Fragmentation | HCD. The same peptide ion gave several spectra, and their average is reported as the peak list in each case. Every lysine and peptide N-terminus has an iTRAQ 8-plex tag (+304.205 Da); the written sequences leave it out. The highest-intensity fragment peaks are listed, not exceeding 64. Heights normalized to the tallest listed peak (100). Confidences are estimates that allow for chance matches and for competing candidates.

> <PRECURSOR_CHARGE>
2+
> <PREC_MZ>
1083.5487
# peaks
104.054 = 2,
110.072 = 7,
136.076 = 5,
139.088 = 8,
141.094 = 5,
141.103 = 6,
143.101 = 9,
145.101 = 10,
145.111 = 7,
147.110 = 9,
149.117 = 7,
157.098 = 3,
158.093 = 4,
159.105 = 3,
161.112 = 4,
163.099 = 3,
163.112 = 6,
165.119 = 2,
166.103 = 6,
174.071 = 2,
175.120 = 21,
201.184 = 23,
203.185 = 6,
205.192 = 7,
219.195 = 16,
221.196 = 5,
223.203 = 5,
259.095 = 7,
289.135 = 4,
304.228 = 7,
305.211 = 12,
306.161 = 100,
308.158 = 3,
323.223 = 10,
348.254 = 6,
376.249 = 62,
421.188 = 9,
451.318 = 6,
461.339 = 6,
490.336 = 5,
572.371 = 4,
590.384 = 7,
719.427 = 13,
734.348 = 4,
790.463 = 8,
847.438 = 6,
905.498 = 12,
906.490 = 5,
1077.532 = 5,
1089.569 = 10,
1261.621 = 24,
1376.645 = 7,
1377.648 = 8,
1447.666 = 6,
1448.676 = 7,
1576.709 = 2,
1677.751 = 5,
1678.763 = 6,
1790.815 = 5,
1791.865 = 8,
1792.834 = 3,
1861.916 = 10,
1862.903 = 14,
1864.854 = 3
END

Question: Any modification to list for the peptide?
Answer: Yes, modified as follows: deamidation on N6 and deamidation on N15.

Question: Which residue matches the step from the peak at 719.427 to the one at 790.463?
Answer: The spacing comes out at 71.036. That corresponds to alanine (A), residue mass 71.037.

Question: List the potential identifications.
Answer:
- ALTEAN[Deamidated]GDIELAIEN[Deamidated]MR, near certain, 99%

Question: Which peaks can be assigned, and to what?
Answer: {"y2": 306.161, "b1": 376.249, "y11": 1261.621, "y1": 175.120, "b4": 719.427, "whole tag": 305.211, "b6": 905.498, "y9": 1089.569, "y3": 421.188, "b5": 790.463, "y12 iso1": 1377.648, "b3": 590.384, "y12": 1376.645, "y13 iso1": 1448.676, "a2": 461.339, "y15 iso1": 1678.763, "a1": 348.254, "y13": 1447.666, "y7": 847.438, "b6 iso1": 906.490, "y16": 1790.815, "y15": 1677.751, "b8": 1077.532, "y1-NH3": 158.093, "b3-H2O": 572.371, "y2-NH3": 289.135, "y6": 734.348, "immonium M": 104.054, "y14": 1576.709}

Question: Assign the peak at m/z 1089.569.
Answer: m/z 1089.569 is due to y9, that is, the last 9 residues (IELAIENMR), charge 1+.

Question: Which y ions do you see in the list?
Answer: y1, y2, y3, y6, y7, y9, y11, y12, y13, y14, y15 and y16.